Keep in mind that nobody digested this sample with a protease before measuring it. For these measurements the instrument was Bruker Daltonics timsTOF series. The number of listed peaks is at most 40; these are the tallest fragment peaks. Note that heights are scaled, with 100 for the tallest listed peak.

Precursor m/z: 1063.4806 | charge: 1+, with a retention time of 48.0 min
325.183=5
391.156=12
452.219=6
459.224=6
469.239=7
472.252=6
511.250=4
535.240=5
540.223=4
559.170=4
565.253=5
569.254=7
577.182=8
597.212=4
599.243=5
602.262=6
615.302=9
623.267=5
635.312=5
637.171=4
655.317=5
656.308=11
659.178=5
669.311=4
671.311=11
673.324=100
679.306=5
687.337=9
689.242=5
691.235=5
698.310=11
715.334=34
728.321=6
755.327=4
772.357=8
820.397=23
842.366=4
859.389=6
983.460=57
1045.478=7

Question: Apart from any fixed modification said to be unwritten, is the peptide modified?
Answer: None.

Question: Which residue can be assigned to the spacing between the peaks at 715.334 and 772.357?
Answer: Gap of 57.023 observed, consistent with residue mass 57.021 for glycine (G).

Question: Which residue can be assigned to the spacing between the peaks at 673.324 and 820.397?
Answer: Measured gap 147.073 versus residue mass 147.068: a match to phenylalanine (F).

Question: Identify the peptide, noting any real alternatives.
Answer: NEFPNIGSW, probability 99%

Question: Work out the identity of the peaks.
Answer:
673.324  y6+
820.397  y7+
391.156  b3+
602.262  b5+
715.334  b6+
772.357  b7+
859.389  b8+
655.317  y6-H2O+
656.308  y6-NH3+
698.310  b6-NH3+
755.327  b7-NH3+
842.366  b8-NH3+
687.337  a6+
1045.478  precursor-H2O+
325.183  int PNI
469.239  int PNIGS
472.252  int FPNI

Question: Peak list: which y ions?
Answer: y6 and y7.

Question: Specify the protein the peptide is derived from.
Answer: E3 ubiquitin-protein ligase UBR4 (UBR4, Q5T4S7), residues 1239 to 1247.

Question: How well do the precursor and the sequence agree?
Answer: Referenced to the computed m/z of 1063.4843, the error is -3.5 ppm.